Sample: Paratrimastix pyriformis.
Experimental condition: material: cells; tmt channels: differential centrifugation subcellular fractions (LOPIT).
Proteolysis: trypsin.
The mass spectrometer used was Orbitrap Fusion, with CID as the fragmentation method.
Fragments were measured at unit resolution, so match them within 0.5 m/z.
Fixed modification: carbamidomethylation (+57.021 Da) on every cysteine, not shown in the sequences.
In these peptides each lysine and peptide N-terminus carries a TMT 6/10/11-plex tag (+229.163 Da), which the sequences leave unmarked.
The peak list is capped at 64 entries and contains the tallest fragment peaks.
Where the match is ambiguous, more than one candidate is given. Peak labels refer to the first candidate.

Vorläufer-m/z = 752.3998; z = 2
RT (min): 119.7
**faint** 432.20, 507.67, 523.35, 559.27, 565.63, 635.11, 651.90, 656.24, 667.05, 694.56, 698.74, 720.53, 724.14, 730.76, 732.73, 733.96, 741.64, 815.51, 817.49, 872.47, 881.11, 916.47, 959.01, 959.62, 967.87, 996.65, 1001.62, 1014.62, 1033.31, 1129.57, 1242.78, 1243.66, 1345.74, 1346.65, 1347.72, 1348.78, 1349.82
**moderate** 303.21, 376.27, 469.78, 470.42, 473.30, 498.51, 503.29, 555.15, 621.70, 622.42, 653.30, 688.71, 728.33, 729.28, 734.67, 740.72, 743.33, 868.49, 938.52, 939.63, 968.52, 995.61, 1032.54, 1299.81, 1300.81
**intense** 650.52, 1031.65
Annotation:
- 303.21: y3+
- 473.30: y5+
- 815.51: y8+
- 1001.62: y9+
- 503.29: b2+
- 817.49: b4+
- 916.47: b5+
- 1031.65: b6+
- 1014.62: b6-NH3+
- 743.33: p-H2O++
- 1032.54: b6+ 13C
Hits: {"SWWQVDLGAGR": "99%"}
Elemental formula: C66[13C]4H103N18[15N]O18
Calculated mass: 1502.7833 Da
Precursor mass error: +1.2 ppm
Explained intensity: 22%
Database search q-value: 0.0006
Residues whose order the peaks leave open: S1-W2, L7-G8, A9-R11